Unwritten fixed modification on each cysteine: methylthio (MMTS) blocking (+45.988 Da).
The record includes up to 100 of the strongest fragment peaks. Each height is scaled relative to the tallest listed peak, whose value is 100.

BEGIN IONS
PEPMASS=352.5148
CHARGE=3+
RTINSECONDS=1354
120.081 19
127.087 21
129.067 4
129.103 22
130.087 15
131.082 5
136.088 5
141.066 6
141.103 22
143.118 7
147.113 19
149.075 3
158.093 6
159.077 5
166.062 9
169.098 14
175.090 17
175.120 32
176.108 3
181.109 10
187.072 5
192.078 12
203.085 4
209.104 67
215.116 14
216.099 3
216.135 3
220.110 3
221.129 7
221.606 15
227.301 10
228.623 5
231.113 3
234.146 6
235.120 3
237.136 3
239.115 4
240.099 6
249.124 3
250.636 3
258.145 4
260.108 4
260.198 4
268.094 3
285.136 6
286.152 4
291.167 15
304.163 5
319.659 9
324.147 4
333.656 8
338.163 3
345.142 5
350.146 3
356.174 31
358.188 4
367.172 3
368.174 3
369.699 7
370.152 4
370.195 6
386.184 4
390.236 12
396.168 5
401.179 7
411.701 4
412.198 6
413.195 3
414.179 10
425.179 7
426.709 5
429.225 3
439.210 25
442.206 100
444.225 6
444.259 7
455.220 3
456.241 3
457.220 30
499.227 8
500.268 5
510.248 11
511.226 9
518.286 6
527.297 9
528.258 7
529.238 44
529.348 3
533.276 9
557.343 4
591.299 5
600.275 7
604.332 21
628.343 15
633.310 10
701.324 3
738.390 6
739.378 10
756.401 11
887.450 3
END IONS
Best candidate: PAMQTHVGSK
Match confidence: 99%
Close rivals: none in contention
Precursor error: -0.4 ppm
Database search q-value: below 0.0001
Precursor neutral mass: 1054.523 Da
Stretches of unproven order: P1-A2
Fragment assignments:
| m/z | ion |
|---|---|
| 129.103 | y1-18 |
| 130.087 | y1-17 |
| 141.103 | a2 |
| 147.113 | y1 |
| 169.098 | b2 |
| 216.135 | y2-18 |
| 234.146 | y2 |
| 291.167 | y3 |
| 333.656 | b6^2 |
| 367.172 | internal-QTH |
| 369.699 | y7-18^2 |
| 370.195 | y7-17^2 |
| 390.236 | y4 |
| 411.701 | b8^2 |
| 444.225 | y8^2 |
| 455.220 | b9^2 |
| 527.297 | y5 |
| 628.343 | y6 |
| 738.390 | y7-18 |
| 739.378 | y7-17 |
| 756.401 | y7 |
| 887.450 | y8 |

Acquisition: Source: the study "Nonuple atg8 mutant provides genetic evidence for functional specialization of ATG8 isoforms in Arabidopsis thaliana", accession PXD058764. Sampled organism(s): Arabidopsis thaliana. Sample details: strain: Col-0; material: seedlings, 7-day-old; extract: streptavidin pull-down of biotinylated proteins, on-bead trypsin digest. The proteins were cleaved with trypsin. Instrument: Orbitrap Exploris 480; fragmentation: HCD.